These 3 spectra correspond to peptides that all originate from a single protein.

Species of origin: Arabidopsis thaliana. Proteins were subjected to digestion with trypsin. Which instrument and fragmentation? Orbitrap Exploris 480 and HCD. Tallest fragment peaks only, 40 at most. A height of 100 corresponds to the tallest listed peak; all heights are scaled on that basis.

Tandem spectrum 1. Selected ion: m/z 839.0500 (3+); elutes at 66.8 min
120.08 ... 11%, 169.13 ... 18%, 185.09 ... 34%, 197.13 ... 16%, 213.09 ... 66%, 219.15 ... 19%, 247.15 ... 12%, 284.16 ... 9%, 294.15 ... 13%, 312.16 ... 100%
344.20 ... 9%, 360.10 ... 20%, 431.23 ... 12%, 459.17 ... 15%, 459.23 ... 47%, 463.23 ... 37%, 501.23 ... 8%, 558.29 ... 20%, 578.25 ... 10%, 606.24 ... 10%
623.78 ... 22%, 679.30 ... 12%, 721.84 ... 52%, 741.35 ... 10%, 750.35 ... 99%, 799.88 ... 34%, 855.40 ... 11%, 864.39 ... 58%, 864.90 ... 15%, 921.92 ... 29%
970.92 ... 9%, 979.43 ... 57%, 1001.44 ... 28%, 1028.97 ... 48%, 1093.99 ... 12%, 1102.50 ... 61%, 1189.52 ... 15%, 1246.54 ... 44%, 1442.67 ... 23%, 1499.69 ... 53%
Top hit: DPVFVDDEVGPVGSTHGQTDSSNR (99%)
Peaks accounted for: 463.23: y4 | 578.25: y5 +D | 679.30: y6 +T | 864.39: y8 +GQ | 1001.44: y9 +H | 501.23: y9^2 | 1102.50: y10 +T | 1189.52: y11 +S | 1246.54: y12 +G | 623.78: y12^2 | 1442.67: y14 +PV | 721.84: y14^2 | 1499.69: y15 +G | 750.35: y15^2 | 799.88: y16^2 +V | 921.92: y18^2 +DE | 979.43: y19^2 +D | 1028.97: y20^2 +V | 213.09: b2 +DP | 312.16: b3 +V | 459.23: b4 +F | 558.29: b5 +V | 741.35: y15-H2O^2 | 855.40: y17-H2O^2 | 970.92: y19-NH3^2 | 1093.99: y21-NH3^2 | 294.15: b3-H2O | 185.09: a2 | 284.16: a3 | 431.23: a4 | 169.13: internal PV-CO | 197.13: internal PV | 219.15: internal VF-CO | 247.15: internal VF | 344.20: internal PVF | 360.10: internal DDE | 459.17: internal VDDE | 120.08: imm. F

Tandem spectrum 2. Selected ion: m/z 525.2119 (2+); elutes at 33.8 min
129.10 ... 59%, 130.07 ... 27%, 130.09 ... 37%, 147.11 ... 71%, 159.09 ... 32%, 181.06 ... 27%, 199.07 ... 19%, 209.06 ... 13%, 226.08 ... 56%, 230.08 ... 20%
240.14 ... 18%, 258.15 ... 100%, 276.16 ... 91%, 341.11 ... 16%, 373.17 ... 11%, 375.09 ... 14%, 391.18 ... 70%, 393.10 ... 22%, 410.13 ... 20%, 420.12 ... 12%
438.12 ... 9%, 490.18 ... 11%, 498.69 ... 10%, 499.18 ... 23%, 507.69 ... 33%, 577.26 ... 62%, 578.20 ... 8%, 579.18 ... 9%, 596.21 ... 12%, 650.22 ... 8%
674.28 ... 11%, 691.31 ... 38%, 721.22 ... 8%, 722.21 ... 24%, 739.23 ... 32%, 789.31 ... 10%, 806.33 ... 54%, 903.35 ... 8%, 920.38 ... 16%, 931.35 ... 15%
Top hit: ENDNWDEK (99%)
Peaks accounted for: 147.11: y1 +K | 276.16: y2 +E | 391.18: y3 +D | 577.26: y4 +W | 691.31: y5 +N | 806.33: y6 +D | 920.38: y7 +N | 129.10: y1-H2O | 130.09: y1-NH3 | 258.15: y2-H2O | 373.17: y3-H2O | 674.28: y5-NH3 | 789.31: y6-NH3 | 903.35: y7-NH3 | 226.08: b2-H2O | 341.11: b3-H2O | 230.08: internal ND | 159.09: imm. W

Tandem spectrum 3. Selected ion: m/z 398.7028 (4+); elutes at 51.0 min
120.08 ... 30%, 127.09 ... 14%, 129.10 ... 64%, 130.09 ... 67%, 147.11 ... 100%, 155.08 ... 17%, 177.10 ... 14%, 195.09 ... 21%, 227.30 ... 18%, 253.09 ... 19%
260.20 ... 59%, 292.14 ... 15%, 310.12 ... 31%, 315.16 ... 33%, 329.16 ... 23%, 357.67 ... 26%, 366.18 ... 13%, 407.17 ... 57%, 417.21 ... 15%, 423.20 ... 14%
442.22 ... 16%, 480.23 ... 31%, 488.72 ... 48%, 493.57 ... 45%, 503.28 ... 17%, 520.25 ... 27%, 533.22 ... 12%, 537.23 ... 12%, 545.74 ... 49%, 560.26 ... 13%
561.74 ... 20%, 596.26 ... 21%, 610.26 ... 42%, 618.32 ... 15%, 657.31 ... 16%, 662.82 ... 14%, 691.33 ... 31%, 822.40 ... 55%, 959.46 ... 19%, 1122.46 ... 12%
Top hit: LPGHDIHGFDNEIK (99%)
Peaks accounted for: 147.11: y1 +K | 260.20: y2 +I | 503.28: y4 +NE | 618.32: y5 +D | 822.40: y7 +GF | 959.46: y8 +H | 480.23: y8^2 | 662.82: y11^2 +HDI | 442.22: y11^3 | 691.33: y12^2 +G | 493.57: y13^3 +P | 520.25: b5 | 129.10: y1-H2O | 130.09: y1-NH3 | 127.09: internal PG-CO | 155.08: internal PG | 195.09: internal GH | 253.09: internal HD | 292.14: internal PGH | 310.12: internal GHD | 366.18: internal HDI | 407.17: internal PGHD | 423.20: internal GHDI | 657.31: internal PGHDIH | 120.08: imm. F

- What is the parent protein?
  Probable disease resistance protein At5g45490 (At5g45490, Q9FHI7).

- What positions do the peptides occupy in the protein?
  LPGHDIHGFDNEIK (56-69), ENDNWDEK (213-220), DPVFVDDEVGPVGSTHGQTDSSNR (323-346).

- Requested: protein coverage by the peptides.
  13% of the sequence (46 out of 354 residues).